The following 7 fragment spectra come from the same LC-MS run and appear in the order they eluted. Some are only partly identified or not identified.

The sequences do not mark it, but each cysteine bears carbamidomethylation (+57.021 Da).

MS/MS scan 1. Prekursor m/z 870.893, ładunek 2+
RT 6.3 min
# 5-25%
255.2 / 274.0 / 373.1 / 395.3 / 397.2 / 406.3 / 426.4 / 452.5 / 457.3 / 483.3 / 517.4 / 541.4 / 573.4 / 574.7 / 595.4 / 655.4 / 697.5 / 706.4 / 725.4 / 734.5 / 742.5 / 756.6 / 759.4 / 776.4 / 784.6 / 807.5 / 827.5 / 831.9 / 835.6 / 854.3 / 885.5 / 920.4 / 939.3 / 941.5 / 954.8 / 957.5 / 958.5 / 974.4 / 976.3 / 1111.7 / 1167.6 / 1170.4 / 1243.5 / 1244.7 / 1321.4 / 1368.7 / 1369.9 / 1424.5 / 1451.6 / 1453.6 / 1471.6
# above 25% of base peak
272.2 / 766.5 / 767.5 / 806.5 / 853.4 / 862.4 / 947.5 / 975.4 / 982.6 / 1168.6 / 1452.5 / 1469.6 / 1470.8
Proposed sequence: ESRAEGESEGPNPEPR
Estimated probability: 0.99
Alternative assignments: none
Identified fragments: 766.5 [y7], 806.5 [y15++], 1470.8 [b14 M+1], 1469.6 [b14], 975.4 [b9], 1168.6 [y11], 947.5 [a9], 982.6 [y9], 767.5 [y7 M+1], 272.2 [y2], 573.4 [b5], 759.4 [b7], 958.5 [b9-NH3], 373.1 [b3], 976.3 [b9 M+1], 957.5 [b9-H2O], 1451.6 [b14-H2O], 1243.5 [b12], 1368.7 [y13], 742.5 [b7-NH3], 426.4 [b4-H2O], 595.4 [y5-NH3], 255.2 [y2-NH3]

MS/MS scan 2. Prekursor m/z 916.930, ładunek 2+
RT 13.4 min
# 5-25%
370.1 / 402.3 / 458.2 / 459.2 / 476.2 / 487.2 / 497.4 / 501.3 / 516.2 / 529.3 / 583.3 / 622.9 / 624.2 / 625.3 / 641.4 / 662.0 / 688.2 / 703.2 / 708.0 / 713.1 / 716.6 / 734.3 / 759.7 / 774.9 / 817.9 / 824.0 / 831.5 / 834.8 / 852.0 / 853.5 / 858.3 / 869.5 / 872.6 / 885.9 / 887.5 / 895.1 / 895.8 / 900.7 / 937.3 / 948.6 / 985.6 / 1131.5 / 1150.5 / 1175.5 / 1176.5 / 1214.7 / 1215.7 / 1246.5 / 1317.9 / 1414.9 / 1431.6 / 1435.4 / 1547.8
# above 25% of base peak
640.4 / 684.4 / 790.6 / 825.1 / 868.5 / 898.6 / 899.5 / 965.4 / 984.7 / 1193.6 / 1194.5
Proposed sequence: [Gln->pyro-Glu]-QAASGNQPGGNPSPGGAPASK
Estimated probability: 0.90
Alternative assignments: none
Identified fragments: 1193.6 [y14], 868.5 [y10], 965.4 [b11], 1194.5 [y14 M+1], 790.6 [y18++], 640.4 [b7], 684.4 [y8], 869.5 [y10 M+1], 1131.5 [b13-H2O], 402.3 [y4], 370.1 [a5], 641.4 [b7 M+1], 1246.5 [b14], 1431.6 [b17]

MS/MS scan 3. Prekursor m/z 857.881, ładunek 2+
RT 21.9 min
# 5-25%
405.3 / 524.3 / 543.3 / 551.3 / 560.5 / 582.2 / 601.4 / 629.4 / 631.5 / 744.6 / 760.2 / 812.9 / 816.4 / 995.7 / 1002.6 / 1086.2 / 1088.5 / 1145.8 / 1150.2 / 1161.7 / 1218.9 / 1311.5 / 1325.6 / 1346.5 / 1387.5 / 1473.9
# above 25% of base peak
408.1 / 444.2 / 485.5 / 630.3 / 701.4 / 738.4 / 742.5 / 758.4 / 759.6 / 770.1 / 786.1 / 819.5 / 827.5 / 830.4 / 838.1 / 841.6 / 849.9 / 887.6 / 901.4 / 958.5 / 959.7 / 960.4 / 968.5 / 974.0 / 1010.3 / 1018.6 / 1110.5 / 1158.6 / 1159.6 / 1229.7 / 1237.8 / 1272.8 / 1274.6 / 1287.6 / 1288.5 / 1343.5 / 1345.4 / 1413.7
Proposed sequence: SNQVEAEAADAGQAPEAG
Estimated probability: 0.60
Alternative assignments: none
Identified fragments: 758.4 [b7], 444.2 [y5], 1086.2 [y12 or b11], 601.4 [a6], 1325.6 [b14-NH3], 629.4 [y7 or b6]

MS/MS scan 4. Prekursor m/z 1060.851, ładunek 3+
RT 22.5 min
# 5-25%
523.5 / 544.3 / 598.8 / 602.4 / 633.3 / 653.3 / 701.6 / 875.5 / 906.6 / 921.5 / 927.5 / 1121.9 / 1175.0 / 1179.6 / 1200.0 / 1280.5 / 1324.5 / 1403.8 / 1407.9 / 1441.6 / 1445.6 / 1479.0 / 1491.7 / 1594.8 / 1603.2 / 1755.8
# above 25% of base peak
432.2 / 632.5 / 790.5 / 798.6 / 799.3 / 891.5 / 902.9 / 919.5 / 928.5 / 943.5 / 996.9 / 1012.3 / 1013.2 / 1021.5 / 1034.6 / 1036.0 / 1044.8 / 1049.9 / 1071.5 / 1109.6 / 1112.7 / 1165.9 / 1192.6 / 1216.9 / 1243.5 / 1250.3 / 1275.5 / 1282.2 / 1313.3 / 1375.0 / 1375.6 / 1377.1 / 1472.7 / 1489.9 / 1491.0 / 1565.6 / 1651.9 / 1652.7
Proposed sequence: LAKVEGEESPAGPAAATASSNSDAGNPVAVQER
Estimated probability: 0.90
Alternative assignments: none
Identified fragments: 798.6 [y7], 1375.0 [b30++], 1036.0 [y22++], 1071.5 [y23++ or b23++], 790.5 [b17++], 943.5 [b9], 432.2 [y3], 523.5 [b5-H2O], 1479.0 [b16], 701.6 [y6], 1407.9 [b15], 602.4 [y5], 1755.8 [y18-H2O]

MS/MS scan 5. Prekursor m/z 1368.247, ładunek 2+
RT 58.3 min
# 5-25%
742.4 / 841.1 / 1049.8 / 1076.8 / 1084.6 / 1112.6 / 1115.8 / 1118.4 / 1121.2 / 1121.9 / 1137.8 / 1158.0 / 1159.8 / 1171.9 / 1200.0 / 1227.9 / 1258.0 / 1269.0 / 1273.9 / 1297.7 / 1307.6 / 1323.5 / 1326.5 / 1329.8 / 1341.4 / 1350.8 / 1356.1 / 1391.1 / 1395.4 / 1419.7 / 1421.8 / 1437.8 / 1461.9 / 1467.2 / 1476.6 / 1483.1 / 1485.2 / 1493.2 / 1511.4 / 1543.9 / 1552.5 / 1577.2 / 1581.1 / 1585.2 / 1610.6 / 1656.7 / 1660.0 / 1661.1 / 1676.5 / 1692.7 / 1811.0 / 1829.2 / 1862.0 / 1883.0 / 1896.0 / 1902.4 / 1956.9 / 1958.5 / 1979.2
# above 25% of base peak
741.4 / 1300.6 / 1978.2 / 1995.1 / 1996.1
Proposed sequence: ITKLDQILLNGNNITMLVPGGEGPEV
Estimated probability: 0.60
Alternative assignments: none
Identified fragments: 1995.1 [b18], 741.4 [y8], 1996.1 [b18 M+1], 1978.2 [b18-NH3], 1323.5 [b12], 1896.0 [b17], 742.4 [y8 M+1], 1979.2 [b18-NH3 M+1], 1811.0 [y18], 1084.6 [y11], 1437.8 [b13], 1419.7 [b13-H2O]

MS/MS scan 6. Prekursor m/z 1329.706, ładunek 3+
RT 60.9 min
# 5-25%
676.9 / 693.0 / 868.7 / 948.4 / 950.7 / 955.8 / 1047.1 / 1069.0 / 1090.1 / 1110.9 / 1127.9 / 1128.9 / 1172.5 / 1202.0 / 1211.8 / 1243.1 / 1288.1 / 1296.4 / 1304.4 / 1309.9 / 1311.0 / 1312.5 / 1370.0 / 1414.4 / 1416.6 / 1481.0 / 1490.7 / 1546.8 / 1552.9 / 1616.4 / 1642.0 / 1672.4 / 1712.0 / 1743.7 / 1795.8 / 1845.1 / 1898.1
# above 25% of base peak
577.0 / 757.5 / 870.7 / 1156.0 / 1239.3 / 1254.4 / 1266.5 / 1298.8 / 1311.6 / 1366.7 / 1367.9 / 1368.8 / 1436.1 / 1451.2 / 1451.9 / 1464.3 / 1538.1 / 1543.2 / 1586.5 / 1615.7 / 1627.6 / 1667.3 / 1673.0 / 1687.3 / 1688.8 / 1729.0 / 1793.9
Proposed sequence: EEASFELPGLLMQGNPEKYILFLIVMHRSLVGLDK
Estimated probability: 0.75
Alternative assignments: SLLGKDVLFLKDCVGSEVENACANPAAGTVILLENLR as its M+1 isotope 0.10
The fragments do not clearly separate these candidates.
Identified fragments, assuming the first: 1729.0 [b30++], 1543.2 [y27++], 1627.6 [y14], 1254.4 [b22++ or y11], 1311.0 [b23++], 1416.6 [b25++], 1481.0 [y13], 1672.4 [b29++], 693.0 [b6], 1243.1 [y21++]

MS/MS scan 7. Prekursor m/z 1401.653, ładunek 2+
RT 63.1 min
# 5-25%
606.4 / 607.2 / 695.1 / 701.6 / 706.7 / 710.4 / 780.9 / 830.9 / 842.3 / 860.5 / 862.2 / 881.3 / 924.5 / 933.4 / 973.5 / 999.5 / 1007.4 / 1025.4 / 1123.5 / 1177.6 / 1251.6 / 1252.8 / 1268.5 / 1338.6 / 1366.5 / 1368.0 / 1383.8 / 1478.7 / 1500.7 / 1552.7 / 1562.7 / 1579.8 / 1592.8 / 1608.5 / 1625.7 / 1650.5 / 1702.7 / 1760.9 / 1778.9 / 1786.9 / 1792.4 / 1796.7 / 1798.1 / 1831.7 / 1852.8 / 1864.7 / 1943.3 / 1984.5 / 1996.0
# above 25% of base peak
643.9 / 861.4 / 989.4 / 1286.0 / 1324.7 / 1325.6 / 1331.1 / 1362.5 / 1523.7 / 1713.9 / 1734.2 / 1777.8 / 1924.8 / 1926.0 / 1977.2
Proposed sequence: VLLDNYCFPENLM[Oxidation]GMQAAIEQAMK
Estimated probability: 0.90
Alternative assignments: none
Identified fragments: 1777.8 [y16], 1324.7 [y12], 1926.0 [y17 M+1], 1924.8 [y17], 861.4 [y8], 989.4 [y9], 1778.9 [y16 M+1], 1251.6 [b10], 1478.7 [b12], 1025.4 [b8], 1625.7 [b13], 1252.8 [b10 M+1], 1796.7 [b15-NH3], 1007.4 [b8-H2O], 1177.6 [y11]

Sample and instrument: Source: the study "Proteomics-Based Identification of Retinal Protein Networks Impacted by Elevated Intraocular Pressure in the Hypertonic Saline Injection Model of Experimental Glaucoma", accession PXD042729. Species: Rattus norvegicus. The sample: strain: Brown Norway; material: retina. The digest was prepared with trypsin. Run on LTQ Orbitrap Velos. Fragment tolerance: 0.5 m/z.